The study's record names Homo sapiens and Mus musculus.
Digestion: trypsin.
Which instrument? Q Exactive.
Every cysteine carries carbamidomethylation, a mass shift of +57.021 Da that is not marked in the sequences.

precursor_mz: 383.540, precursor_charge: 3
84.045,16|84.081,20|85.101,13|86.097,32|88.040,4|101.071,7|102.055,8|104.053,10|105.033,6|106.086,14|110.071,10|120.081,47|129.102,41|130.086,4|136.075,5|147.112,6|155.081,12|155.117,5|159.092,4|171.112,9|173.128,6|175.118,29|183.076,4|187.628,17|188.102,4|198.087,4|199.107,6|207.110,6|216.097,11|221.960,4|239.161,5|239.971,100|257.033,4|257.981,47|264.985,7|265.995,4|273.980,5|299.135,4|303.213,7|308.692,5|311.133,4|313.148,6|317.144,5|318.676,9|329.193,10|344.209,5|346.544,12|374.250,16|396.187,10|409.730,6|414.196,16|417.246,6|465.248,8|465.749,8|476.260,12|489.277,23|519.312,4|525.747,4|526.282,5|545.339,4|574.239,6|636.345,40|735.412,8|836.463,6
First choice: PTNTVFDAKR
Est. probability: 0.99
Calculated monoisotopic mass: 1147.5986 Da; Cleavages seen: 9 of 9; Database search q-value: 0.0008; Neutral mass: 1147.598 Da
Assigned peaks: 84.081 [imm K-NH3] | 88.040 [imm D] | 120.081 [imm F] | 171.112 [a(2)+] | 175.118 [y(1)+] | 187.628 [y(3)++] | 199.107 [b(2)+] | 299.135 [int TNT-H2O] | 303.213 [y(2)+] | 313.148 [b(3)+] | 317.144 [int TNT] | 318.676 [y(5)++] | 374.250 [y(3)+] | 396.187 [b(4)-H2O+] | 409.730 [y(7)-H2O++] | 414.196 [b(4)+] | 489.277 [y(4)+] | 526.282 [y(9)++] | 636.345 [y(5)+] | 735.412 [y(6)+] | 836.463 [y(7)+]